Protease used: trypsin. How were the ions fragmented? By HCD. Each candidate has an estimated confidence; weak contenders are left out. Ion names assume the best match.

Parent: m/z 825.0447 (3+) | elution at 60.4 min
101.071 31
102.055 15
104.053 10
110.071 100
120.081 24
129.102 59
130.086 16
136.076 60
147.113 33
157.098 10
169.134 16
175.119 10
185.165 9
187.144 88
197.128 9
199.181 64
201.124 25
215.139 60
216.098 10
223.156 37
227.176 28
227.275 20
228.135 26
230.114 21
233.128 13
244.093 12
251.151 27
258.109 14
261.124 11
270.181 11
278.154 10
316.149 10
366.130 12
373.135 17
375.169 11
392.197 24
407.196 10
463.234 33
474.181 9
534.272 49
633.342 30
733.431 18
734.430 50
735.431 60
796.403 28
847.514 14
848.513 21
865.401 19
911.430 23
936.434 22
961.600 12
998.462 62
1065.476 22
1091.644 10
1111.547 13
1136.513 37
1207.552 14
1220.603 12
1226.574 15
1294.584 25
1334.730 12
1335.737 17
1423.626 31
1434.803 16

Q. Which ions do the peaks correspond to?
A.
y1 +K 147.113
y2 +M 278.154
y3 +N 392.197
y4 +A 463.234
y5 +A 534.272
y6 +V 633.342
y7 +Y 796.403
y8 +D 911.430
y9 +S 998.462
y10 +I 1111.547
y11 +D 1226.574
b2 +GV 157.098
b3 +I 270.181
y1-NH3 130.086
y2-NH3 261.124
y3-NH3 375.169
a2 129.102
int. DIS 316.149
int. SDY 366.130
int. QED 373.135
int. TQED 474.181
immonium Q 101.071
immonium E 102.055
immonium M 104.053
immonium Y 136.076

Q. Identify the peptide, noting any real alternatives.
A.
#1 GVINTDGTMTQEDISDYVAANMK (prob. 0.99)